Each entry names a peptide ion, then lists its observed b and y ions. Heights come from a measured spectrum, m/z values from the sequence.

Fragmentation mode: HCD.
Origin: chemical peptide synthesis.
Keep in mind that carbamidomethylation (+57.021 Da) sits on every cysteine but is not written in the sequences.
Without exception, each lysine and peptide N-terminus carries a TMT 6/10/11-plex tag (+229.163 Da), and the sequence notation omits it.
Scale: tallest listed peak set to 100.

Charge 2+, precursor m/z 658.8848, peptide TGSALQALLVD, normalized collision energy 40
[546.308,100] b4
[858.488,62] b7
[659.393,52] b5
[787.451,39] b6
[971.572,13] b8
[233.113,8] y2
[475.271,8] b3
[331.218,3] b1
[658.377,2] y6
[388.239,1] b2

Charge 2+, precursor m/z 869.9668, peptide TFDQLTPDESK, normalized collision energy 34
[593.313,100] b3
[804.430,72] y5
[592.350,48] y3
[721.372,35] b4
[331.218,33] b1
[463.308,32] y2
[834.456,30] b5
[935.504,27] b6
[905.478,24] y6
[376.276,22] y1
[478.286,13] b2
[1147.583,13] b8
[1146.620,12] y8
[1018.562,8] y7
[707.377,5] y4
[1261.647,3] y9
[1276.626,3] b9
[1408.716,3] y10
[402.719,1] y5++
[1363.658,1] b10

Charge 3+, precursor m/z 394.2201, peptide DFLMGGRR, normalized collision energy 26
[492.266,100] b2
[605.350,88] b3
[418.732,69] y7++
[345.197,43] b1
[445.263,43] y4
[175.119,31] y1
[503.771,23] b7++
[288.655,21] y5++
[576.303,21] y5
[223.135,13] y4++
[736.390,6] b4
[194.624,2] y3++
[793.412,2] b5
[850.433,2] b6
[166.114,1] y2++

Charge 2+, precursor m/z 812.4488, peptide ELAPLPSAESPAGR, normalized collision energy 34
[543.334,100] b3
[472.297,79] b2
[359.213,78] b1
[1081.564,62] y11
[487.262,42] y5
[753.471,36] b5
[871.427,32] y9
[1152.601,19] y12
[400.230,14] y4
[1265.685,13] y13
[175.119,12] y1
[640.387,11] b4
[1137.635,7] b9
[687.342,4] y7
[984.511,4] y10
[436.217,3] y9++
[774.374,3] y8
[937.556,3] b7
[1008.593,3] b8
[1224.667,3] b10
[232.140,2] y2
[616.305,2] y6
[303.178,1] y3
[1449.779,1] b13

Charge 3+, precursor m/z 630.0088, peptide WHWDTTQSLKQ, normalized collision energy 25
[504.334,100] y2
[704.450,94] y4
[592.788,75] b7++
[427.711,63] b4++
[636.304,63] b8++
[617.418,50] y3
[478.235,38] b5++
[528.759,38] b6++
[553.308,31] b2
[832.509,31] y5
[147.076,19] y1
[575.319,19] y8++
[370.198,12] b3++
[416.758,12] y5++
[692.846,12] b9++
[854.415,12] b4
[933.557,12] y6
[467.282,6] y6++
[871.475,6] b10++
[955.462,6] b5
[1034.604,6] y7
[1056.510,6] b6

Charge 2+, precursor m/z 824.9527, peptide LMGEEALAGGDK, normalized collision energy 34
[376.276,100] y1
[343.254,59] b1
[605.346,45] y4
[860.439,44] b6
[676.383,42] y5
[789.401,34] b5
[474.295,32] b2
[973.523,32] b7
[1273.630,31] b11
[660.359,27] b4
[1175.611,25] y10
[1306.651,25] y11
[1044.560,21] b8
[989.547,16] y8
[548.324,13] y3
[531.316,10] b3
[491.303,7] y2
[1101.581,7] b9
[1118.589,4] y9
[1158.603,4] b10

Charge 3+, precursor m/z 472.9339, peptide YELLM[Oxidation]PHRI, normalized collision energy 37
[635.360,100] b3
[522.315,82] y4
[748.444,37] b4
[425.262,16] y3
[393.234,13] b1
[261.661,12] y4++
[288.203,10] y2
[669.350,8] y5
[213.135,3] y3++
[335.179,2] y5++
[782.434,1] y6

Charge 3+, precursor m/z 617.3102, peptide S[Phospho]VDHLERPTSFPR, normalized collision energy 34
[620.333,100] y10++
[304.164,53] y5++
[175.119,39] y1
[704.373,22] y6
[430.741,12] y7++
[611.264,12] b3
[727.381,9] y12++
[272.172,7] y2
[374.665,7] b4++
[397.169,4] b1
[495.262,4] y8++
[551.804,4] y9++
[607.320,4] y5
[506.272,3] y4
[677.847,3] y11++
[419.240,2] y3
[748.323,2] b4
[860.474,2] y7
[352.690,1] y6++

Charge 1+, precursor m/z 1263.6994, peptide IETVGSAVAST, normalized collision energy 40
[472.297,100] b2
[573.345,63] b3
[343.254,53] b1
[729.434,32] b5
[816.466,29] b6
[672.413,16] b4
[887.504,9] b7
[986.572,3] b8

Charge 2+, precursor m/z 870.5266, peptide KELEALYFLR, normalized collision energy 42
[515.321,100] b5++
[175.119,81] y1
[571.863,58] b6++
[782.456,30] y6
[958.597,27] b4
[1029.635,27] b5
[653.395,22] b7++
[587.428,20] b1
[716.471,15] b2
[1142.719,15] b6
[783.471,12] b9++
[829.555,10] b3
[1024.583,9] y8
[288.203,8] y2
[435.271,8] y3
[1153.625,8] y9
[598.335,7] y4
[711.419,7] y5
[1305.782,7] b7
[726.929,4] b8++
[911.499,4] y7

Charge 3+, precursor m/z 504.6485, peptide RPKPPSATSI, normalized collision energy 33
[219.134,100] y2
[132.102,58] y1
[647.406,39] b8++
[596.882,36] b7++
[420.795,29] b3++
[690.922,25] b9++
[561.363,21] b6++
[193.639,14] b1++
[386.271,13] b1
[672.356,10] y7
[320.182,6] y3
[469.321,4] b4++
[483.324,4] b2
[563.837,1] y9++

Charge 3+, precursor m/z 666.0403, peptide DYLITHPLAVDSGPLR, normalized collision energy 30
[1024.579,100] y10
[835.476,92] b5
[529.309,75] y5
[734.429,67] b4
[486.771,58] b6++
[512.793,58] y10++
[814.442,58] y8
[621.345,42] b3
[644.336,33] y6
[175.119,25] y1
[591.840,25] b8++
[743.405,25] y7
[927.526,25] y9
[972.535,25] b6
[345.197,17] b1
[508.260,17] b2
[627.358,17] b9++
[535.298,8] b7++
[581.322,8] y11++
[676.892,8] b10++

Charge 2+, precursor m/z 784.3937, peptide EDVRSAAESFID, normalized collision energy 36
[474.240,100] b2
[661.333,93] b10++
[587.799,74] b9++
[544.283,42] b8++
[1094.548,42] y10
[717.875,33] b11++
[247.129,21] y2
[359.213,12] b1
[1174.590,10] b9
[1321.659,10] b10
[573.308,9] b3
[479.761,8] b7++
[1087.558,8] b8
[444.243,5] b6++
[1209.575,5] y11
[729.409,2] b4
[816.441,2] b5
[995.479,2] y9
[134.045,1] y1